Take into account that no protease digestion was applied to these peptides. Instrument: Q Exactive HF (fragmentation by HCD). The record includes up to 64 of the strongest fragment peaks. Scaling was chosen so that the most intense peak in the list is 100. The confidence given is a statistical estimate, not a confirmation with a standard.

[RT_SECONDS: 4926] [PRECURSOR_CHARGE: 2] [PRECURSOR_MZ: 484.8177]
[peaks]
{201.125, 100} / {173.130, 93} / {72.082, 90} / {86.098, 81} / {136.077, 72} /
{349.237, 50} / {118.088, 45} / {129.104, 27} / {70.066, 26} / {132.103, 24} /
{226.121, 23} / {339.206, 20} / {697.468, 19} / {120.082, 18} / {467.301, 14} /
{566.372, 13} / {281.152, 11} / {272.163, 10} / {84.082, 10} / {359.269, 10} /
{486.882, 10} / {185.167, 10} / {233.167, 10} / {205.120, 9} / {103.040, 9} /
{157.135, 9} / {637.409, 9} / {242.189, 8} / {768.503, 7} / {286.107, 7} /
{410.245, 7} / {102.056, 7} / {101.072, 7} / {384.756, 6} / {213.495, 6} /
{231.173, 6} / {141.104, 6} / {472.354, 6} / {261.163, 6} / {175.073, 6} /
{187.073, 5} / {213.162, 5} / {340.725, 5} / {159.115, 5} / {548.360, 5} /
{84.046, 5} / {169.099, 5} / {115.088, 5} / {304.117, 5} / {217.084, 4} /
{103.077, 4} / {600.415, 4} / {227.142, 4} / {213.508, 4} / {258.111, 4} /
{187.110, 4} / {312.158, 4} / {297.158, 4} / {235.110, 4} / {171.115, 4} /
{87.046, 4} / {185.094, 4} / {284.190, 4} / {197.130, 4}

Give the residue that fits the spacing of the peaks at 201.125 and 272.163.
The interval measures 71.038 and matches alanine (A), residue mass 71.037.

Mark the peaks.
- immonium P, 70.066
- immonium V, 72.082
- immonium Q-17, 84.046
- immonium K-17, 84.082
- immonium L/I, 86.098
- immonium Q, 101.072
- y1, 132.103
- int AP-28, 141.104
- int AP, 169.099
- a2, 173.130
- b2, 201.125
- y2-18, 213.162
- int PQ, 226.121
- y2, 231.173
- int IK, 242.189
- b3, 272.163
- int APQ, 297.158
- int PQI, 339.206
- y6-17^2, 340.725
- y6^2, 349.237
- y3, 359.269
- y7^2, 384.756
- int LAPQ, 410.245
- int PQIK, 467.301
- y4, 472.354
- int PQIKV, 566.372
- y5, 600.415
- y6, 697.468
- y7, 768.503

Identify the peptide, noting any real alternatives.
SLAPQIKVI - 99%

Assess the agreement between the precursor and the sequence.
Calculation gives m/z 484.8106, hence an error of +14.7 ppm.

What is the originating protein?
Argininosuccinate synthase (ASS1, P00966), residues 134 to 142.

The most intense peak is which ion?
The peak at m/z 201.125 comes from b2, that is, the first 2 residues (SL), charge 1+.

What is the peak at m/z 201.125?
m/z 201.125 is b2: the first 2 residues (SL), charge 1+.